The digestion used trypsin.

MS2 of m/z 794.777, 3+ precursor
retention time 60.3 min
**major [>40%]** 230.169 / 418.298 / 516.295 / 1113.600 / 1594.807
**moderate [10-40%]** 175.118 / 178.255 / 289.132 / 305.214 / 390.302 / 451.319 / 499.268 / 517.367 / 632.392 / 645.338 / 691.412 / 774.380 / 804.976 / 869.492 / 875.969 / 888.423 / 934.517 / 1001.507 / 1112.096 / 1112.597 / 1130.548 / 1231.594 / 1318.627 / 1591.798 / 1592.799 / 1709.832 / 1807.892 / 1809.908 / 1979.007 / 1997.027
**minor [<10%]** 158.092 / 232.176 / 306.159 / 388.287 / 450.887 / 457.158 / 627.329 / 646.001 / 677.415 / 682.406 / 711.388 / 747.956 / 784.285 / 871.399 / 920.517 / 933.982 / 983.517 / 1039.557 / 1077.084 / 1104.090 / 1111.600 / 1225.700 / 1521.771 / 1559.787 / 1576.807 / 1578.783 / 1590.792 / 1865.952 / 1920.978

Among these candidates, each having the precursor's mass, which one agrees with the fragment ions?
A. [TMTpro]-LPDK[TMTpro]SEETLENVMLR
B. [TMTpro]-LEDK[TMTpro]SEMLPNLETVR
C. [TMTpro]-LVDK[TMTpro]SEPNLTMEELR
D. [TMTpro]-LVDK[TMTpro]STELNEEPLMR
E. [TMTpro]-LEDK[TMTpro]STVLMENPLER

D; [TMTpro]-LVDK[TMTpro]STELNEEPLMR.

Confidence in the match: 0.99
Identified fragments:
y1-NH3	158.092
y1	175.118
y2-NH3	289.132
cleaved tag	305.214
y2	306.159
a1	390.302
b1	418.298
y4-NH3	499.268
y4	516.295
b2	517.367
y5-H2O	627.329
b3	632.392
y5	645.338
b7-H2O++	682.406
b7++	691.412
b8++	747.956
y6	774.380
b9++	804.976
b10++	869.492
y7-NH3	871.399
y12++	875.969
y7	888.423
y8	1001.507
y9	1130.548
y10	1231.594
y11	1318.627
y13	1865.952